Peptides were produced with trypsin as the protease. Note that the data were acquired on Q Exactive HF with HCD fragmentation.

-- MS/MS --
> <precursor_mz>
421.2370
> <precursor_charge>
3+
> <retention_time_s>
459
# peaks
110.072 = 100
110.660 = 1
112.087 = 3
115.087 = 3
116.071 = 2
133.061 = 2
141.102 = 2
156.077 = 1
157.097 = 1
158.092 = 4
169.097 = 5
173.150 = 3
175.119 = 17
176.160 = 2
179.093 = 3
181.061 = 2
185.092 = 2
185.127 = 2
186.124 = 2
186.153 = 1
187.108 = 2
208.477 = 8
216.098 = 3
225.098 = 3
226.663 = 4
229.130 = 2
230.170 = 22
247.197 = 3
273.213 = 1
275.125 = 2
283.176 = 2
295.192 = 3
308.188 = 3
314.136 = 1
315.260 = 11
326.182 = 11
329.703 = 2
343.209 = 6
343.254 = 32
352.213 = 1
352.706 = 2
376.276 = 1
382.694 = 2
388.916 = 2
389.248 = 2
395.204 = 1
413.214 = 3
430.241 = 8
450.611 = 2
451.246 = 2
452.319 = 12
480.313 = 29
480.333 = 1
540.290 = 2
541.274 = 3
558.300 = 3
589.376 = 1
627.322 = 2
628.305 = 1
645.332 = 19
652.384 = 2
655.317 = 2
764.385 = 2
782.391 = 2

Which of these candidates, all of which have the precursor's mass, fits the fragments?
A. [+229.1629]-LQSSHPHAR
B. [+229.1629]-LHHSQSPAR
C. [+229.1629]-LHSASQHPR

Pick B, [+229.1629]-LHHSQSPAR. Matched b and y ions per candidate: 2 for A, 9 for B and 4 for C.

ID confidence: 99%
Identified fragments:
m/z 110.072: immonium H
m/z 112.087: immonium R-NH3
m/z 141.102: PA-CO internal
m/z 157.097: SP-CO internal
m/z 158.092: y1-NH3
m/z 169.097: PA internal
m/z 175.119: y1
m/z 185.092: SP internal
m/z 216.098: SQ internal
m/z 225.098: HS internal
m/z 229.130: y2-NH3
m/z 230.170: tag ion
m/z 275.125: HH internal
m/z 315.260: a1
m/z 326.182: y3-NH3
m/z 343.209: y3
m/z 343.254: b1
m/z 352.706: b4^2
m/z 382.694: y7-H2O^2
m/z 413.214: y4-NH3
m/z 430.241: y4
m/z 451.246: b6-H2O^2
m/z 452.319: a2
m/z 480.313: b2
m/z 540.290: y5-H2O
m/z 541.274: y5-NH3
m/z 558.300: y5
m/z 589.376: a3
m/z 627.322: y6-H2O
m/z 628.305: y6-NH3
m/z 645.332: y6
m/z 764.385: y7-H2O
m/z 782.391: y7